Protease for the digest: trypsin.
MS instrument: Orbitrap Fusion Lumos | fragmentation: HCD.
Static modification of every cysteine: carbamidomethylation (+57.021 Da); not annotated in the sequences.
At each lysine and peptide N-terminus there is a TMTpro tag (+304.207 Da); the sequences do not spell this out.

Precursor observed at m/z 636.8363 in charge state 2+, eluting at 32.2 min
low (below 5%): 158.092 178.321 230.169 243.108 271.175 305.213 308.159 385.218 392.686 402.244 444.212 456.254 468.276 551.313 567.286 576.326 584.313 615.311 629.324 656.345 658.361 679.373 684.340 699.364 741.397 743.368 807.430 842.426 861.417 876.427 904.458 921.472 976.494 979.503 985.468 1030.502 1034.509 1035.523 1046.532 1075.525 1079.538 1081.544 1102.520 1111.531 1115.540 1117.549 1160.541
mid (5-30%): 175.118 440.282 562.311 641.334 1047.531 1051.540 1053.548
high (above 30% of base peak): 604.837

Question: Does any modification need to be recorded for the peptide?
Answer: Yes, specifically oxidation on M2.

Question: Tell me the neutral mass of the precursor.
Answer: That works out to 1271.658 Da: (m/z − 1.00728) × 2.

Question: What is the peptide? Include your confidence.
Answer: YM[+15.9949]QQNIR
Chance of being right: 0.99

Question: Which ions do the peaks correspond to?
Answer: 158.09: y1-NH3, 175.12: y1, 271.18: y2-NH3, 305.21: whole tag, 385.22: y3-NH3, 402.24: y3, 440.28: a1, 468.28: b1, 551.31: b2-CH4SO, 604.84: prec-CH4SO²⁺, 615.31: b2, 641.33: y5-NH3, 658.36: y5, 679.37: b3-CH4SO, 741.40: y6-CH4SO, 743.37: b3, 807.43: b4-CH4SO, 921.47: b5-CH4SO, 985.47: b5

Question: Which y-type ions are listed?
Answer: y1, y3 and y5.

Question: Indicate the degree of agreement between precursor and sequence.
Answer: The calculated m/z is 636.8381, so the error is -2.9 ppm.

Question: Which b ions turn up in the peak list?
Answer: b1, b2, b3 and b5.

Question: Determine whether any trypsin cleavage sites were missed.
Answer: None were missed.